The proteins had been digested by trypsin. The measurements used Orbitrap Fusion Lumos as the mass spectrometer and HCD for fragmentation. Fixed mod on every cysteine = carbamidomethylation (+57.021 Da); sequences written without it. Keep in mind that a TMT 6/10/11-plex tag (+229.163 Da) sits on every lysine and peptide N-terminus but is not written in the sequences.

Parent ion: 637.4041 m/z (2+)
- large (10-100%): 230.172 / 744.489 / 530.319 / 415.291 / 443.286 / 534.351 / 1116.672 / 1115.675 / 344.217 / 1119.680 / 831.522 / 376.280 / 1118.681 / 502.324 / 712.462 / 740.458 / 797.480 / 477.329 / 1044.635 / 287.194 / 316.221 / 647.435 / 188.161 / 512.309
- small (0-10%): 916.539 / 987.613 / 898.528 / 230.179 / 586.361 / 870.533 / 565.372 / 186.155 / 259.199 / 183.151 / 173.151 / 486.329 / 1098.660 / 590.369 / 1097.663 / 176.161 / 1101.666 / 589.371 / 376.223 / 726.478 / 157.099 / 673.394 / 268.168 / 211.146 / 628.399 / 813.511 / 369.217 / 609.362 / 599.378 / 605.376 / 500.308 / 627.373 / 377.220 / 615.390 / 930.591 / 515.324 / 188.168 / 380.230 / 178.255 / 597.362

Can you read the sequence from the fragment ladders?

The uncharged mass of the precursor at m/z 637.4041 (2+) is 1272.794 Da.

y-ion series, C-terminus onward, starting at 19.018 (water plus a proton):
y1 376.280: +357.262 = K(+229.16)
y2 477.329: +101.049 = T
y3 534.351: +57.022 = G
y4 647.435: +113.084 = L/I
y5 744.489: +97.054 = P
y6 831.522: +87.033 = S
y7 930.591: +99.069 = V
y8 987.613: +57.022 = G
Going from the last y ion to the whole peptide (MH+): 286.19 = G with the terminal +229.16

Reading the b ions from the N-terminus, with a proton (1.007) as the start:
b1 287.194: +286.187 = G with the terminal +229.16
b2 344.217: +57.023 = G
b3 443.286: +99.069 = V
b4 530.319: +87.033 = S
b5 627.373: +97.054 = P
b6 740.458: +113.085 = L/I
b7 797.480: +57.022 = G
b8 898.528: +101.048 = T
Remaining mass between the last b ion and MH+ - H2O: 357.26 = K(+229.16)

The peptide matched here is GGVSPLGTK; its mass is calculated as 1272.781 Da. Caveat: nothing in these steps tells L from I.

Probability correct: 99%
Matched peaks: 157.099 (int(GV)) | 183.151 (int(PL-CO)) | 211.146 (int(PL)) | 230.172 (tag ion) | 259.199 (a1) | 268.168 (int(PLG)) | 287.194 (b1) | 316.221 (a2) | 344.217 (b2) | 369.217 (int(PLGT)) | 376.280 (y1) | 415.291 (a3) | 443.286 (b3) | 477.329 (y2) | 502.324 (a4) | 512.309 (b4-H2O) | 530.319 (b4) | 534.351 (y3) | 599.378 (a5) | 609.362 (b5-H2O) | 627.373 (b5) | 628.399 (precursor-H2O^2) | 647.435 (y4) | 712.462 (a6) | 726.478 (y5-H2O) | 740.458 (b6) | 744.489 (y5) | 797.480 (b7) | 813.511 (y6-H2O) | 831.522 (y6) | 870.533 (a8) | 898.528 (b8) | 930.591 (y7) | 987.613 (y8)